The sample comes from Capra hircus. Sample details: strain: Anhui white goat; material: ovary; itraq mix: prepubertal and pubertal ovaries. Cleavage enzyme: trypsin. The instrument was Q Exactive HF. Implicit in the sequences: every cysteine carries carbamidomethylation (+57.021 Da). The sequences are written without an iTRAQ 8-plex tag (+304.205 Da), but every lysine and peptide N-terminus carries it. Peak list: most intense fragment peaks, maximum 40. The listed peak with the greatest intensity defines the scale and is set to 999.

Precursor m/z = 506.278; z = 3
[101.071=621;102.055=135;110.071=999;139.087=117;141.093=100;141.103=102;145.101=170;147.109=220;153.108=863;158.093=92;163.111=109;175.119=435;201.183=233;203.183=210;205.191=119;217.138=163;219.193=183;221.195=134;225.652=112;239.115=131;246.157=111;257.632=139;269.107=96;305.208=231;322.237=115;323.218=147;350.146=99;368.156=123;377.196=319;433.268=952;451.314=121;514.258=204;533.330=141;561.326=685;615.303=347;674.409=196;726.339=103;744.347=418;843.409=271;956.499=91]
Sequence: QQLVETHMAR
Match probability: 99%
Modified residues: only the fixed ones; Monoisotopic mass: 1515.8135 Da; Intensity explained: 66%; Species: Capra hircus
Peak annotations: Imm-H (110.071); b1 (433.268); b2 (561.326); Imm-Q (101.071); y1 (175.119); y6 (744.347); y5 (615.303); y3 (377.196); y7 (843.409); y4 (514.258); b3 (674.409); a2 (533.330); y4++ (257.632); Imm-E (102.055); int. TH (239.115); int. ETH (368.156); y2 (246.157); y6-H2O (726.339); int. ETH-H2O (350.146); int. HM (269.107); y1-NH3 (158.093); y8 (956.499)